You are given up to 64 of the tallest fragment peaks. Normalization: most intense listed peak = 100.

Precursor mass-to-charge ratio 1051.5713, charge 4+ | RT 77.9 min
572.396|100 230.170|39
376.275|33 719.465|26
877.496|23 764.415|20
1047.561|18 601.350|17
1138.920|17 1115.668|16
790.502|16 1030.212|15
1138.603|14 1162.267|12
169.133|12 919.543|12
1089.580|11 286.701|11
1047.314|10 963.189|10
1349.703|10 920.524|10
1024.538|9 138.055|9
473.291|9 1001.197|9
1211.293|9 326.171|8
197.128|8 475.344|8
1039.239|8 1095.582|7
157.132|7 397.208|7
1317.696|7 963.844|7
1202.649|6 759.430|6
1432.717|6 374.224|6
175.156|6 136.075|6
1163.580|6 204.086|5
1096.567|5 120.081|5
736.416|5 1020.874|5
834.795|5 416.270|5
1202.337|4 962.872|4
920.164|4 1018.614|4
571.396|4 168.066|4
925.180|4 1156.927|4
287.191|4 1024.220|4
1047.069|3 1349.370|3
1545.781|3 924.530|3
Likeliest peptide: (+229.16)-GSVQYLPDLDDEK(+229.16)K(+229.16)PEGAQENSPVEAFPVK(+229.16)
Reliability: 0.99
Runners-up: n/a
Modified residues: a TMT 6/10/11-plex tag on the N-terminus, a TMT 6/10/11-plex tag on K13, a TMT 6/10/11-plex tag on K14 and a TMT 6/10/11-plex tag on K30
Formula: C177[13C]16H304N40[15N]4O59
Precursor mass error: +0.1 ppm
Backbone bonds with an ion: 23 of 29
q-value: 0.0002
Protein match: Fetuin B (FETUB, A0A8C0NZ33)
Location: 301-330
Neutral mass: 4202.256 Da
Order not fixed by the main ion series: P7-D8, E12-K14, P15-E16, G17-Q19
Fragment assignments:
y1	376.275
y2	475.344
y3	572.396
y3^2	286.701
y4	719.465
y5	790.502
y6	919.543
y7	1018.614
y8	1115.668
y19^3	924.530
y20^3	962.872
b1	287.191
b2	374.224
b3	473.291
b4	601.350
b5	764.415
b6	877.496
b8	1089.580
b9	1202.649
b10	1317.696
b11	1432.717
b14^3	759.430
b16^3	834.795
b19^3	920.164
b20^3	963.189
b21^3	1001.197
b22^3	1030.212
b24^3	1095.582
b25^3	1138.603
b26^3	1162.267
b27^3	1211.293
a5	736.416
parent-18^4	1047.069
parent-17^4	1047.314
internal-PV-28	169.133
internal-PV	197.128
internal-LPD	326.171
internal-PVEA	397.208
imm. F	120.081
imm. Y	136.075
intact tag	230.170
parent-17^4 13C	1047.561

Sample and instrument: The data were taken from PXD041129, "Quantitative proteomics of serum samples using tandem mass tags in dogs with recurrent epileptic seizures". The sample under study is from Canis lupus. Sample conditions: material: serum. Peptides were generated by digestion with trypsin. MS instrument: Q Exactive.